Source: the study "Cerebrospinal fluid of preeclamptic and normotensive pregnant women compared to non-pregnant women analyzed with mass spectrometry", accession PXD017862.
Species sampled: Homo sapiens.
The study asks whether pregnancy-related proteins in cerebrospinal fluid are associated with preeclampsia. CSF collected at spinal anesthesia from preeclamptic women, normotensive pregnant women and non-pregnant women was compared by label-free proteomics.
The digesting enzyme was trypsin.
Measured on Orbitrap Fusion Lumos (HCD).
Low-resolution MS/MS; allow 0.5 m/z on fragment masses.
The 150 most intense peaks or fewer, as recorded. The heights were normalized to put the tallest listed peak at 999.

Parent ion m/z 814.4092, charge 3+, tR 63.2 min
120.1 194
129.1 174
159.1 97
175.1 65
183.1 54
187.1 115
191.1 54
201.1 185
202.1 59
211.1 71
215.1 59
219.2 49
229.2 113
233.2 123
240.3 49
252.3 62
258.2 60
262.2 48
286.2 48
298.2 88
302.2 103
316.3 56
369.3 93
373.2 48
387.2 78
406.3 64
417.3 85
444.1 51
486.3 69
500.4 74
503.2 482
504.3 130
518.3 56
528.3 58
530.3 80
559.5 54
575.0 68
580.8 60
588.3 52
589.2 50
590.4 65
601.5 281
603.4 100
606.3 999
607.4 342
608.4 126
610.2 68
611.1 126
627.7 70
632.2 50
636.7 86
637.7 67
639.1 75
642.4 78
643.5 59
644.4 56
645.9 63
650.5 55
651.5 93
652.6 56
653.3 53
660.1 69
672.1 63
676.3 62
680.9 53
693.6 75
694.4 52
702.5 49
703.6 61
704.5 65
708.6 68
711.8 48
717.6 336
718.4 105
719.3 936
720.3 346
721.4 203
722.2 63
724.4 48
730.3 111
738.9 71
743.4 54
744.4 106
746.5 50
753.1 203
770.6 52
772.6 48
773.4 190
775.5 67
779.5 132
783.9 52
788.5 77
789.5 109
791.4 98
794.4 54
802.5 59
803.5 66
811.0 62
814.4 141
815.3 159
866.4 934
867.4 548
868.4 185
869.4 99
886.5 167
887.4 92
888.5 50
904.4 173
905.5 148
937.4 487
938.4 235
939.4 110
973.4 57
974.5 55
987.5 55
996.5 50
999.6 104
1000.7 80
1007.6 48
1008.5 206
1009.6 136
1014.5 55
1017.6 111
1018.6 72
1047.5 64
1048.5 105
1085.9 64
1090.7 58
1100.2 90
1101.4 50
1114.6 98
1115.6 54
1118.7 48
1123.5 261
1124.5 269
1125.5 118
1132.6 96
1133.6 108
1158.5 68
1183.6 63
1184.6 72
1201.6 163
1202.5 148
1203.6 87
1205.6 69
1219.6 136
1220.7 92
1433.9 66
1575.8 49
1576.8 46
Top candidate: EVGTPHGIILDSVDAAFICPGSSR (confidence 99%)
Mods: none | Elemental formula: C106H169N29O35S | Error: +0.0 ppm | Explained intensity: 56% | Bonds covered: 18 of 23 | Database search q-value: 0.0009 | Protein's organism: Homo sapiens | Measured neutral mass: 2440.206 Da | Order not fixed by the main ion series: E1-V2, P5-I8, G21-S22
Interpreted peaks: y1+ 175.1; y2+ 262.2; y4+ 406.3; y5+ 503.2; y6+ 606.3; y7+ 719.3; y8+ 866.4; y9+ 937.4; y10+ 1008.5; y11+ 1123.5; b2+ 229.2; b3+ 286.2; b4+ 387.2; b8+ 791.4; b9+ 904.4; b10+ 1017.6; b11+ 1132.6; b12+ 1219.6; b14++ 717.6; b15++ 753.1; b16+ 1575.8; b16++ 788.5; b22++ 1090.7; y6-H2O+ 588.3; b2-H2O+ 211.1; b8-H2O+ 773.4; b9-H2O+ 886.5; b10-H2O+ 999.6; b11-H2O+ 1114.6; b12-H2O+ 1201.6; b12-H2O++ 601.5; b16-H2O++ 779.5; a2+ 201.1; a3+ 258.2; imm. F 120.1; y5+ iso1 504.3; y6+ iso1 607.4; y7+ iso1 720.3; y8+ iso1 867.4; b9-H2O+ iso1 887.4; y9+ iso1 938.4; b10-H2O+ iso1 1000.7; y10+ iso1 1009.6; b11-H2O+ iso1 1115.6; b12-H2O+ iso1 1202.5; b12+ iso1 1220.7; b16+ iso1 1576.8